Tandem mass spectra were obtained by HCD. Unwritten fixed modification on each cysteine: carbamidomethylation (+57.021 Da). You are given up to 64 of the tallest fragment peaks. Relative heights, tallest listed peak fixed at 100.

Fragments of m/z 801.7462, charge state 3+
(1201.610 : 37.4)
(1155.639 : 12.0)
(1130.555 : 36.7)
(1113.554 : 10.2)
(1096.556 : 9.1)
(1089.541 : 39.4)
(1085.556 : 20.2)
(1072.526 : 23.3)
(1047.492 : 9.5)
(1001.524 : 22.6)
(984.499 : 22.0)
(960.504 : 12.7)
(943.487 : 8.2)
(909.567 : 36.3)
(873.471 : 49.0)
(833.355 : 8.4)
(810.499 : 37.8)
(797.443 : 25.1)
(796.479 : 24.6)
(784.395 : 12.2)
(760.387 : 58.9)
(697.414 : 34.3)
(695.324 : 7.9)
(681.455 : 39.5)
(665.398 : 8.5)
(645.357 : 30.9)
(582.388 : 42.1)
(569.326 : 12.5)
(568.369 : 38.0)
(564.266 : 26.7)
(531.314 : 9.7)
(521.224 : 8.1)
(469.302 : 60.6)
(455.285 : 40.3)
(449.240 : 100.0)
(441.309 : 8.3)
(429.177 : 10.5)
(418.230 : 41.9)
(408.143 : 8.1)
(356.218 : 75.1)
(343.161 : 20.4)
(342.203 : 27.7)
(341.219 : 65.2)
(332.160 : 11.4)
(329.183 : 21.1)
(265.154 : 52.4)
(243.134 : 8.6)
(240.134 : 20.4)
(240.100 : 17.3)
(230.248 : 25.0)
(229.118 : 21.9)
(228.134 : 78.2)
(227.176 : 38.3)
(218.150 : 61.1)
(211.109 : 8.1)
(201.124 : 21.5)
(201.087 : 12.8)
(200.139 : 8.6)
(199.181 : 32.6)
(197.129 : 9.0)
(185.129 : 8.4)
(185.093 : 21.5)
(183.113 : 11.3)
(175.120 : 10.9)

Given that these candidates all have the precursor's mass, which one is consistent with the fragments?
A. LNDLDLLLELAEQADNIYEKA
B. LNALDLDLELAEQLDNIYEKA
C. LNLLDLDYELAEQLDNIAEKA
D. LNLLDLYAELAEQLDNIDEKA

C, that is, LNLLDLDYELAEQLDNIAEKA. b and y ions that find a matching peak: 4 for A, 2 for B, 15 for C and 4 for D.

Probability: 99%
Labelled peaks: 185.129 [LA internal] | 199.181 [LL-CO internal] | 200.139 [a2] | 201.087 [AE internal] | 201.124 [y2-NH3] | 211.109 [b2-NH3] | 218.150 [y2] | 227.176 [LL internal] | 228.134 [b2] | 229.118 [LD internal] | 243.134 [EL internal] | 329.183 [y3-H2O] | 341.219 [b3] | 342.203 [LLD internal] | 343.161 [LDN internal] | 408.143 [DYE internal] | 418.230 [y4] | 455.285 [LLDL internal] | 521.224 [LDYE internal] | 531.314 [y5] | 569.326 [b5] | 645.357 [y6] | 760.387 [y7] | 797.443 [b7] | 873.471 [y8] | 943.487 [b8-NH3] | 960.504 [b8] | 984.499 [y9-NH3] | 1001.524 [y9] | 1072.526 [b9-NH3] | 1089.541 [b9] | 1113.554 [y10-NH3] | 1130.555 [y10] | 1201.610 [y11]